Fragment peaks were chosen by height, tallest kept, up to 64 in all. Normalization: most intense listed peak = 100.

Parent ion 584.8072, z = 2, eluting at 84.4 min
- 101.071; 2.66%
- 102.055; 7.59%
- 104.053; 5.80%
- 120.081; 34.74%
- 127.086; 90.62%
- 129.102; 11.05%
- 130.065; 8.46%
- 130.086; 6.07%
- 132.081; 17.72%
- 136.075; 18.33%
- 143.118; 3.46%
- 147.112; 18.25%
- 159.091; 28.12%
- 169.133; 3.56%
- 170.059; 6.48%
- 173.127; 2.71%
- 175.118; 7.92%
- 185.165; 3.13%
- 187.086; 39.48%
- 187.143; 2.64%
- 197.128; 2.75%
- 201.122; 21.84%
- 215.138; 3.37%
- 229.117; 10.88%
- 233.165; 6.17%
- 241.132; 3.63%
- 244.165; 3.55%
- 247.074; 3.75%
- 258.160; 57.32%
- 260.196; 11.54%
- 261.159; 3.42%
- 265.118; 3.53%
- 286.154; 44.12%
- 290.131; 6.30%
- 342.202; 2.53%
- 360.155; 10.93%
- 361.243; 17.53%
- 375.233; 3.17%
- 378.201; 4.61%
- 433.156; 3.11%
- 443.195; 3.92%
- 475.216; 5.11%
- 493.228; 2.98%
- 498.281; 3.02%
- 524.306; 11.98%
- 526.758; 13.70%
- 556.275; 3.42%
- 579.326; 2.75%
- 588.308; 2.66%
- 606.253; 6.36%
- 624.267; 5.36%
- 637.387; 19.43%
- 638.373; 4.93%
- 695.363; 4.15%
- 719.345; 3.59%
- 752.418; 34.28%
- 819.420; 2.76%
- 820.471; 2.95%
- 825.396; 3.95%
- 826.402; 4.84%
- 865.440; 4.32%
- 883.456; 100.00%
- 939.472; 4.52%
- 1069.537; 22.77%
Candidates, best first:
- VWMDLYTLK | 99%
Precursor error: +0.0 ppm
Explained intensity: 60%
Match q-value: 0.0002
Protein match: Aconitase/3-isopropylmalate dehydratase large subunit alpha/beta/alpha domain-containing protein (AXG93_1783s1150, A0A176VF13)
Residues the ladder does not order: none
Peak assignments:
883.456,y7
258.160,a2
286.154,b2
752.418,y6
159.091,W immonium
1069.537,y8
201.122,int. DL-CO
637.387,y5
136.075,Y immonium
147.112,y1
361.243,y3
526.758,y8-NH3²⁺
524.306,y4
260.196,y2
129.102,y1-H2O
360.155,int. MDL
229.117,int. DL
130.086,y1-NH3
104.053,M immonium
378.201,int. LYT
865.440,y7-H2O
247.074,int. MD
265.118,int. YT
215.138,int. TL
493.228,int. DLYT
197.128,int. TL-H2O
187.143,int. TL-CO

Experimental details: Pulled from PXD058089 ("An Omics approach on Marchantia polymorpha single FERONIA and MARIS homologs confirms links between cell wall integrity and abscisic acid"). Sample origin: Marchantia polymorpha. Thalli with rhizoids ground, urea/DTT extraction, chloroform-methanol precipitation, trypsin digest; pooled library SCX StageTip fractionation; EASY-nLC 1200 C18 nanoLC, Q Exactive Plus, data-dependent Top15 HCD. Experimental condition: run type: fraction series; material: thallus with rhizoids; pooled conditions: Tak-1, Tak-2, Mpfer-1, Mpmri-1; extract: strong cation exchange fractionation; fraction: SCX fraction 7. The digestion used trypsin. Peptides were fragmented with HCD and the spectra were recorded on Q Exactive Plus.